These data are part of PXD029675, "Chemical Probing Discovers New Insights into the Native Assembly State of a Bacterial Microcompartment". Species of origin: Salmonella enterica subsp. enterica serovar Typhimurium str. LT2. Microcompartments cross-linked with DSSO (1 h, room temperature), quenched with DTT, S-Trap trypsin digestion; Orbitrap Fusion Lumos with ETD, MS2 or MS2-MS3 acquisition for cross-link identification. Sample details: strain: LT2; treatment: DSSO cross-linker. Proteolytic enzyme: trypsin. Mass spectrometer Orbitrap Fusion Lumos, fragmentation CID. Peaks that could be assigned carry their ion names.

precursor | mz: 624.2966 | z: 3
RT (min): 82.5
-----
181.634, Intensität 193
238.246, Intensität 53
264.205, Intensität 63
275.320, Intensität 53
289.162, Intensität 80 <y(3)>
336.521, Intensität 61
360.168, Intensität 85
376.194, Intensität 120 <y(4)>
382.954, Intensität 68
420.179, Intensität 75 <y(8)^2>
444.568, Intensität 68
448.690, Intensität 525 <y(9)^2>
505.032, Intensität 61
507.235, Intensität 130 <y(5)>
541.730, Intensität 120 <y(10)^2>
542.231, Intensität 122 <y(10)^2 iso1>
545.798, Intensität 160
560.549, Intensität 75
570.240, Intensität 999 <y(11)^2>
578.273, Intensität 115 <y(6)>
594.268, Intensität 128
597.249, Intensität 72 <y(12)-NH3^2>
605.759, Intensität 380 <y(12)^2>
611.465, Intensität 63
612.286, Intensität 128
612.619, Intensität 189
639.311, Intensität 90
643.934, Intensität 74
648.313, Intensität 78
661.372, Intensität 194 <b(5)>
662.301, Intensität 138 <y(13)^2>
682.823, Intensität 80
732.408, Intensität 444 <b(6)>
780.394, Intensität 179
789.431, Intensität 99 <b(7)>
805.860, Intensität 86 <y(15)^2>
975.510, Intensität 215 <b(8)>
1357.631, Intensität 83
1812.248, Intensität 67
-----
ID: LFTWLAGWGNM[+15.9949]AMSGGR
Confidence in the match: 0.95
Modifications: oxidation on M11; Elemental formula: C84H123N23O22S2; Calculated mass: 1869.8654 Da; Precursor mass error: +1.3 ppm; Share of listed intensity explained: 65%; Bond coverage: 11 of 16; Neutral mass: 1869.868 Da; Stretches of unproven order: L1-F2, T3-W4, N10-M11, G15-R17